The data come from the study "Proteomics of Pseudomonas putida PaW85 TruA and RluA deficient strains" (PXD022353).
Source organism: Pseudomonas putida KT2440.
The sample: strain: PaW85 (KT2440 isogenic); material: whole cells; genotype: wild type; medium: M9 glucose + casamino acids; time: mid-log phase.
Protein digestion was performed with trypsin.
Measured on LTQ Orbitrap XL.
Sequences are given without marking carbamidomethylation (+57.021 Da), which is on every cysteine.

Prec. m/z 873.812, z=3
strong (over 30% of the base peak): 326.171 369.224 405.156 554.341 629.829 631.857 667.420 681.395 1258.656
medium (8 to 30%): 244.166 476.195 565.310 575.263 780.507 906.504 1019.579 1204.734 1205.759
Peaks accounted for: 244.166 (y2), 565.310 (b6), 629.829 (y11^2), 631.857 (b12^2), 681.395 (b13^2), 906.504 (b9), 1019.579 (b10), 1258.656 (y11)
Possible sequences:
  SGLAHVIEVLKDVPGISFTHFQPK [probable, 90%]
Explained intensity: 43%
Bond coverage: 6 of 23
Protein match: PhoH-like protein (ybeZ, Q88DN7)
Protein positions: 277-300
Protein's organism: Pseudomonas putida
Precursor neutral mass: 2618.414 Da